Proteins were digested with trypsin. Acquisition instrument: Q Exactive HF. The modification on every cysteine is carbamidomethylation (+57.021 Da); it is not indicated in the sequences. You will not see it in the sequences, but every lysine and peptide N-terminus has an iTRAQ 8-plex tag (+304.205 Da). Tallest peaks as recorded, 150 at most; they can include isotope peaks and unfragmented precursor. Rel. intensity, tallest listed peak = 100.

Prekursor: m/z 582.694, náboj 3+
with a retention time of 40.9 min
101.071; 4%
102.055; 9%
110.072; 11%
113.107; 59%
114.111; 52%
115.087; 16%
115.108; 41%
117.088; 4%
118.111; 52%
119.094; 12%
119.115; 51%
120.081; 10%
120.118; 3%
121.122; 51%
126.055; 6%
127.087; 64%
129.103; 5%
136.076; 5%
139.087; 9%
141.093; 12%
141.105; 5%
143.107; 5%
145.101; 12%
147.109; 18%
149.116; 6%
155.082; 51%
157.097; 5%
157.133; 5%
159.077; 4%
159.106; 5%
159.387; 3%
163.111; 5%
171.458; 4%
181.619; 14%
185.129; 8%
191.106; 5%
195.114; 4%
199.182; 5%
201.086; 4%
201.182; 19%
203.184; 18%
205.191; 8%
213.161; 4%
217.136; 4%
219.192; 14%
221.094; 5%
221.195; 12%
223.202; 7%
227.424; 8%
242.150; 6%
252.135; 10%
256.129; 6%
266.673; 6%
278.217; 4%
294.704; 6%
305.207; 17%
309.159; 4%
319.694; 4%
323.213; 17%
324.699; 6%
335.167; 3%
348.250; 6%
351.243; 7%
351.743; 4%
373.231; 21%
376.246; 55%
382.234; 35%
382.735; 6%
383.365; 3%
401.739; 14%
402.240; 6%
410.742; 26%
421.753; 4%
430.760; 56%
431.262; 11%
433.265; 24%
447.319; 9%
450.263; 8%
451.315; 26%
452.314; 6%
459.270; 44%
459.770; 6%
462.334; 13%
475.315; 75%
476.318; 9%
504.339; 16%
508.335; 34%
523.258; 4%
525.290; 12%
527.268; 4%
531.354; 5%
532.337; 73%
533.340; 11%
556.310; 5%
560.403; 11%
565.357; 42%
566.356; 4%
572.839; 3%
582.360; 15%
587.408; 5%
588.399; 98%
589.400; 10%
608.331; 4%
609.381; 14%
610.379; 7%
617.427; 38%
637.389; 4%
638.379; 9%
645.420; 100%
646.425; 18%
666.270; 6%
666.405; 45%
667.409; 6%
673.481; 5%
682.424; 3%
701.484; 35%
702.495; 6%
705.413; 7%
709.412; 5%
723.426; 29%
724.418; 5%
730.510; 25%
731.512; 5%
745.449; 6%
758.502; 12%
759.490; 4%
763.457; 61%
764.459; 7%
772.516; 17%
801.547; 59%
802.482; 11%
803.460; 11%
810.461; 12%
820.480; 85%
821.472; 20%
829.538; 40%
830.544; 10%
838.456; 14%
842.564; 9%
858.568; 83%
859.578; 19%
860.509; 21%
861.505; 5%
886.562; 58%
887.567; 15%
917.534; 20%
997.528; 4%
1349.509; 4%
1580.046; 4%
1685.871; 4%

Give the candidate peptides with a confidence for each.
NIIIAGPPGTGK
Est. probability: 0.99

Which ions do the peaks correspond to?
[(113.107, "reporter ion"), (114.111, "reporter ion"), (115.108, "reporter ion"), (118.111, "reporter ion"), (119.115, "reporter ion"), (120.118, "reporter ion"), (121.122, "reporter ion"), (242.150, "internal IAG"), (252.135, "internal GPP"), (256.129, "internal PGT"), (324.699, "y4-H2O++"), (373.231, "y5-H2O++"), (382.234, "y5++"), (382.735, "y5++ iso1"), (421.753, "y6-H2O++"), (430.760, "y6++"), (431.262, "y6++ iso1"), (450.263, "y7-H2O++"), (451.315, "y1"), (459.270, "y7++"), (459.770, "y7++ iso1"), (504.339, "a2"), (508.335, "y2"), (532.337, "b2"), (533.340, "b2 iso1"), (609.381, "y3"), (610.379, "y3 iso1"), (617.427, "a3"), (645.420, "b3"), (646.425, "b3 iso1"), (666.405, "y4"), (667.409, "y4 iso1"), (730.510, "a4"), (731.512, "a4 iso1"), (745.449, "y5-H2O"), (758.502, "b4"), (763.457, "y5"), (764.459, "y5 iso1"), (801.547, "a5"), (829.538, "b5"), (830.544, "b5 iso1"), (858.568, "a6"), (859.578, "a6 iso1"), (860.509, "y6"), (861.505, "y6 iso1"), (886.562, "b6"), (887.567, "b6 iso1"), (917.534, "y7")]

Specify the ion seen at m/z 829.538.
m/z 829.538 is identified as b5, representing the first 5 residues (NIIIA), charge 1+.

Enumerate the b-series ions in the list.
b2, b3, b4, b5 and b6.

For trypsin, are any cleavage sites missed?
Zero.